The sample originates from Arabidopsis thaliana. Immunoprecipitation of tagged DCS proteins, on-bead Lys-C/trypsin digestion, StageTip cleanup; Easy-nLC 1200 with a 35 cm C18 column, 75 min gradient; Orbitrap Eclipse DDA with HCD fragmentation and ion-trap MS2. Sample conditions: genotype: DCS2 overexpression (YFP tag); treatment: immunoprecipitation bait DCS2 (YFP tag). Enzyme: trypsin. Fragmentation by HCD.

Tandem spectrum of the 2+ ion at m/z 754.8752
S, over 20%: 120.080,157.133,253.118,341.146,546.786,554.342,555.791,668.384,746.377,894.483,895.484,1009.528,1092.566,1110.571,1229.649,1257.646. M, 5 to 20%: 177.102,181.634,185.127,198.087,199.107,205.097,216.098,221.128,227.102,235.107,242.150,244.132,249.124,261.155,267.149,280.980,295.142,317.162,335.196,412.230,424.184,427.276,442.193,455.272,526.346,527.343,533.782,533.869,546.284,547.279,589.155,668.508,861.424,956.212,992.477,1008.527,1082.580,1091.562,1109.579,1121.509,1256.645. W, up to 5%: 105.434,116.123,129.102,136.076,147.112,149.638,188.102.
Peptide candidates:
* RQAVVNPENTFFS | 99%
Modifications: none | Formula: C67H101N19O21 | Calculated monoisotopic mass: 1507.7419 Da | Precursor error: -4.0 ppm | Share of listed intensity explained: 58% | Bond coverage: 7 of 12 | Measured neutral mass: 1507.736 Da
Fragment annotation: Imm-F (120.080); internal NT-CO (188.102); internal NT-H2O (198.087); internal PE-CO (199.107); internal NT (216.098); internal TF-CO (221.128); internal PE (227.102); y2-H2O+ (235.107); internal TF (249.124); y2+ (253.118); internal NPE (341.146); a4+ (427.276); internal PENT (442.193); b4+ (455.272); a5+ (526.346); b10-H2O++ (546.284); b10-NH3++ (546.786); b5+ (554.342); b6+ (668.384); precursor-NH3++ (746.377); b8+ (894.483); b8+ 13C (895.484); b9+ (1008.527); b10-H2O+ (1091.562); b10+ (1109.579); b11+ (1256.645)